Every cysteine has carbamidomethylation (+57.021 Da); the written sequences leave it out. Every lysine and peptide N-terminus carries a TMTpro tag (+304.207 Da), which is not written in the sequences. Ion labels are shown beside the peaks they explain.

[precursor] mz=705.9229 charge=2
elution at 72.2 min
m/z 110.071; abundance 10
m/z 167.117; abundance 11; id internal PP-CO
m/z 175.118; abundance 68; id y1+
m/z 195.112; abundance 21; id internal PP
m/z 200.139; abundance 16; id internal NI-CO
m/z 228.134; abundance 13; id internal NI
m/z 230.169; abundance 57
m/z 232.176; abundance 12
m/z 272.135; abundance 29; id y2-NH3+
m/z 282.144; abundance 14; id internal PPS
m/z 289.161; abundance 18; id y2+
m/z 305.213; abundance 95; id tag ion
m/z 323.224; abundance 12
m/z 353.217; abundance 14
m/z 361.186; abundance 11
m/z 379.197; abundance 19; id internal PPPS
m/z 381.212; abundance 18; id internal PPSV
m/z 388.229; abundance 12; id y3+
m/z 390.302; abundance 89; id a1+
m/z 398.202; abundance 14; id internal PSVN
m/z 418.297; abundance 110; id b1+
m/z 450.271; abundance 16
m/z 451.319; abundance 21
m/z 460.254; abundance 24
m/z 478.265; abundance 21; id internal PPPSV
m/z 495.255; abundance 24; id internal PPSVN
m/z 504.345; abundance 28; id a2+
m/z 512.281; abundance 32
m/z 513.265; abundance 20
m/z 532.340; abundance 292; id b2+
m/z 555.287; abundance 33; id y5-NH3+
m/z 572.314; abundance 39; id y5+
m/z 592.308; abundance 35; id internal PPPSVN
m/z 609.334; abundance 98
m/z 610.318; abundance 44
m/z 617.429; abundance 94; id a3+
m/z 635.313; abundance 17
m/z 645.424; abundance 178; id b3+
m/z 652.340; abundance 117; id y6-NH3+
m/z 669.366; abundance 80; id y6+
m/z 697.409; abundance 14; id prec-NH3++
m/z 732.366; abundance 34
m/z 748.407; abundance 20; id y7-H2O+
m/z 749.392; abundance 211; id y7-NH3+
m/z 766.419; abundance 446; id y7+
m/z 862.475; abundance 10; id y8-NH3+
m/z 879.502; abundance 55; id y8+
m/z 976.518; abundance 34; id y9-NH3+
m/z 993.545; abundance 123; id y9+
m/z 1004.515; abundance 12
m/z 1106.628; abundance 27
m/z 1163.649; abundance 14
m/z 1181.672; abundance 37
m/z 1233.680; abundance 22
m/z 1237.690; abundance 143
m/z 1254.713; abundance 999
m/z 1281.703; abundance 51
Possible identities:
1. INIPPPSVNR, 99%
Elemental formula: C57[13C]7H108N16[15N]2O17 | Precursor mass error: -0.2 ppm | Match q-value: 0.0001 | Observed mass: 1409.831 Da | Order not shown by the fragments: P6-S7

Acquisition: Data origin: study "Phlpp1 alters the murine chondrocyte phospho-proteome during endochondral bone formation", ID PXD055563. The sample was taken from Mus musculus. Experimental condition: material: chondrocytes; extract: total protein (unenriched); fraction: 10. Peptides were generated by digestion with trypsin. Acquisition was done on Orbitrap Fusion Lumos.